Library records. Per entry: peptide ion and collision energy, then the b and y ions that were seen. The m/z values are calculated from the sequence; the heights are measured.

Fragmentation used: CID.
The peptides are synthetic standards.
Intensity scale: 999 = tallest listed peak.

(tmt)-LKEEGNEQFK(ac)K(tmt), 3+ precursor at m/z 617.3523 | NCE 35
273.694, 80 [y2^2]
300.700, 20 [b3^2]
343.254, 20 [b1]
347.228, 270 [y3^2]
365.221, 20 [b4^2]
376.276, 999 [y1]
393.732, 30 [b5^2]
411.258, 180 [y4^2]
450.753, 80 [b6^2]
471.349, 110 [b2]
475.779, 50 [y5^2]
515.274, 250 [b7^2]
532.801, 80 [y6^2]
546.381, 749 [y2]
561.311, 120 [y7^2]
579.304, 569 [b8^2]
600.392, 250 [b3]
652.838, 340 [b9^2]
690.354, 50 [y9^2]
693.450, 669 [y3]
729.434, 450 [b4]
737.891, 320 [b10^2]
754.401, 10 [y10^2]
786.456, 60 [b5]
821.508, 180 [y4]
900.499, 100 [b6]
950.551, 30 [y5]
1029.541, 110 [b7]
1157.600, 60 [b8]
1304.668, 30 [b9]

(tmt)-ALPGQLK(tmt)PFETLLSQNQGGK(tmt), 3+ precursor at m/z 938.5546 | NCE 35
301.207, 134 [b1]
376.276, 283 [y1]
414.291, 253 [b2]
430.743, 15 [y6^2]
433.297, 89 [y2]
474.259, 30 [y7^2]
490.319, 119 [y3]
511.344, 30 [b3]
530.801, 30 [y8^2]
568.366, 45 [b4]
583.887, 253 [b7^2]
587.343, 30 [y9^2]
618.377, 104 [y4]
632.413, 30 [b8^2]
637.867, 30 [y10^2]
696.424, 75 [b5]
702.388, 89 [y11^2]
705.947, 134 [b9^2]
732.420, 149 [y5]
770.469, 224 [b10^2]
809.508, 104 [b6]
820.992, 328 [b11^2]
824.449, 239 [y13^2]
860.479, 194 [y6]
877.534, 537 [b12^2]
947.511, 298 [y7]
977.593, 253 [b14^2]
1003.078, 149 [y14^2]
1041.622, 45 [b15^2]
1059.620, 60 [y15^2]
1060.595, 209 [y8]
1098.643, 313 [b16^2]
1123.649, 164 [y16^2]
1152.160, 75 [y17^2]
1162.673, 45 [b17^2]
1166.766, 75 [b7]
1173.679, 104 [y9]
1191.183, 164 [b18^2]
1200.686, 999 [y18^2]
1219.694, 149 [b19^2]
1257.228, 45 [y19^2]
1263.819, 15 [b8]
1274.727, 75 [y10]
1403.769, 134 [y11]
1410.887, 15 [b9]
1550.838, 30 [y12]
1647.890, 164 [y13]
1867.146, 15 [b13]

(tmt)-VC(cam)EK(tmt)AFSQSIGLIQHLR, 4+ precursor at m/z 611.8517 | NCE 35
175.119, 40 [y1]
213.135, 10 [y3^2]
222.806, 10 [y5^3]
277.164, 20 [y4^2]
279.508, 10 [y7^3]
288.203, 100 [y2]
329.239, 20 [b1]
333.706, 100 [y5^2]
346.214, 10 [y9^3]
388.900, 20 [y10^3]
390.248, 100 [y6^2]
417.910, 40 [y11^3]
418.759, 260 [y7^2]
425.262, 300 [y3]
466.933, 20 [y12^3]
475.301, 130 [y8^2]
488.289, 130 [b4^2]
489.269, 150 [b2]
490.612, 50 [y13^3]
518.817, 70 [y9^2]
523.807, 509 [b5^2]
553.320, 669 [y4]
582.846, 140 [y10^2]
597.341, 639 [b6^2]
618.312, 30 [b3]
626.362, 60 [y11^2]
640.857, 360 [b7^2]
652.712, 80 [y15^3]
666.405, 440 [y5]
699.896, 90 [y12^2]
704.887, 420 [b8^2]
706.056, 140 [y16^3]
719.735, 260 [b15^3]
735.415, 50 [y13^2]
748.403, 999 [b9^2]
757.429, 280 [b16^3]
779.489, 160 [y6]
804.945, 330 [b10^2]
833.455, 959 [b11^2]
836.510, 949 [y7]
889.997, 619 [b12^2]
946.539, 120 [b13^2]
949.594, 90 [y8]
1010.569, 90 [b14^2]
1036.626, 70 [y9]

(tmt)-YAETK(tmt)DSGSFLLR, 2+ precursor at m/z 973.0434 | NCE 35
393.234, 70 [b1]
464.271, 50 [b2]
548.355, 20 [y4]
583.827, 90 [b6^2]
593.313, 100 [b3]
626.367, 20 [y9^2]
627.343, 10 [b7^2]
635.388, 20 [y5]
655.853, 20 [b8^2]
676.890, 140 [y10^2]
692.409, 40 [y6]
694.361, 30 [b4]
699.369, 50 [b9^2]
741.412, 20 [y11^2]
772.904, 120 [b10^2]
776.930, 100 [y12^2]
779.441, 999 [y7]
829.445, 230 [b11^2]
885.988, 260 [b12^2]
894.468, 330 [y8]
1051.619, 50 [b5]
1166.646, 859 [b6]
1251.726, 40 [y9]
1253.678, 30 [b7]
1310.699, 10 [b8]
1352.774, 90 [y10]
1397.731, 20 [b9]
1481.816, 30 [y11]
1544.800, 20 [b10]
1552.853, 70 [y12]
1657.884, 30 [b11]
1770.968, 90 [b12]

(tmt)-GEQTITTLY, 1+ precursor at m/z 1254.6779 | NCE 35
416.234, 154 [b2]
544.293, 346 [b3]
645.341, 692 [b4]
758.425, 999 [b5]
859.472, 692 [b6]
960.520, 807 [b7]
1073.604, 845 [b8]

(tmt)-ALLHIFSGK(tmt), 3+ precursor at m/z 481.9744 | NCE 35
260.668, 20 [y3^2]
332.721, 999 [b4^2]
376.276, 30 [y1]
389.263, 579 [b5^2]
390.744, 30 [y5^2]
414.291, 10 [b2]
433.297, 170 [y2]
459.274, 20 [y6^2]
462.797, 220 [b6^2]
506.313, 120 [b7^2]
520.329, 390 [y3]
527.375, 250 [b3]
534.824, 10 [b8^2]
664.434, 250 [b4]
667.398, 579 [y4]
777.518, 10 [b5]
780.482, 70 [y5]

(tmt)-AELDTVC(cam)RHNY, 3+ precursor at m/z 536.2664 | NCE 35
182.081, 30 [y1]
296.124, 60 [y2]
301.207, 50 [b1]
375.161, 40 [y5^2]
424.695, 40 [y6^2]
430.250, 100 [b2]
433.183, 40 [y3]
475.219, 999 [y7^2]
543.334, 40 [b3]
587.808, 130 [b8^2]
589.275, 80 [y9^2]
589.284, 30 [y4]
653.796, 10 [y10^2]
656.337, 599 [b9^2]
658.361, 519 [b4]
713.359, 220 [b10^2]
749.315, 200 [y5]
759.409, 130 [b5]
848.383, 30 [y6]
858.477, 30 [b6]
949.431, 10 [y7]

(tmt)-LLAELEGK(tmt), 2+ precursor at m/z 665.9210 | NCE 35
343.254, 550 [b1]
376.276, 288 [y1]
433.297, 847 [y2]
456.338, 542 [b2]
527.375, 415 [b3]
562.340, 415 [y3]
656.418, 999 [b4]
675.424, 457 [y4]
769.502, 381 [b5]
804.466, 440 [y5]
875.504, 770 [y6]
898.545, 694 [b6]
955.566, 279 [b7]
988.588, 754 [y7]

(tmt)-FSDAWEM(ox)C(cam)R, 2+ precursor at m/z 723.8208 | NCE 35
482.185, 100 [y3]
579.298, 999 [b3]
650.335, 200 [b4]
836.414, 100 [b5]
868.344, 500 [y6]
965.457, 300 [b6]

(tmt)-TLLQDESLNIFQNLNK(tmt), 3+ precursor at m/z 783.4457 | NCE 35
376.276, 297 [y1]
423.256, 27 [y5^2]
444.302, 54 [b2]
490.319, 999 [y2]
496.790, 81 [y6^2]
553.332, 27 [y7^2]
557.386, 81 [b3]
603.403, 351 [y3]
610.353, 81 [y8^2]
666.896, 27 [y9^2]
685.445, 162 [b4]
717.446, 540 [y4]
800.472, 54 [b5]
832.446, 27 [y12^2]
845.504, 297 [y5]
992.573, 540 [y6]
1016.546, 162 [b7]
1105.657, 27 [y7]
1129.630, 216 [b8]
1219.700, 54 [y8]
1243.673, 189 [b9]
1356.757, 270 [b10]
1503.826, 81 [b11]